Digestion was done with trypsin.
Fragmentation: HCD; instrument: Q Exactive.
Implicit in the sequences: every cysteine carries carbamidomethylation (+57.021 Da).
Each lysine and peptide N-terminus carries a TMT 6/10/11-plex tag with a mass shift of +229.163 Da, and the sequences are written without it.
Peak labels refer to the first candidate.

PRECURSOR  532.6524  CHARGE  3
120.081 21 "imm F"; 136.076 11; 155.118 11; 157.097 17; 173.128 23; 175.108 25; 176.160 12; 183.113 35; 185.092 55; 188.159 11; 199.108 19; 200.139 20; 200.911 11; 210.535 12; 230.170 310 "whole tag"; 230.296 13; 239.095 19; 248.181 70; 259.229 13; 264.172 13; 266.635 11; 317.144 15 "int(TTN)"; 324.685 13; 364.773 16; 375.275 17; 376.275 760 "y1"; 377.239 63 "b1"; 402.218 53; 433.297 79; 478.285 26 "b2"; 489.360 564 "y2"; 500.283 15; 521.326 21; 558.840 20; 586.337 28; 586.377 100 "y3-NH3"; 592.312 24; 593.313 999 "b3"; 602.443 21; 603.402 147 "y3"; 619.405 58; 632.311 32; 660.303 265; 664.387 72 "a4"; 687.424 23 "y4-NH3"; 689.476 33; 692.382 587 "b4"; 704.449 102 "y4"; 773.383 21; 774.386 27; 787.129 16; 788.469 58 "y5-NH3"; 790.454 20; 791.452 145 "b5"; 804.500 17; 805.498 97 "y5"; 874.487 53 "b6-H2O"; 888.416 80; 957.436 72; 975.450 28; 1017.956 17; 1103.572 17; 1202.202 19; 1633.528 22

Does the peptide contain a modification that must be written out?
The answer is no.

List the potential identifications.
1. FTDVVTTNLK (very high)

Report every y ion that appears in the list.
y1, y2, y3, y4 and y5.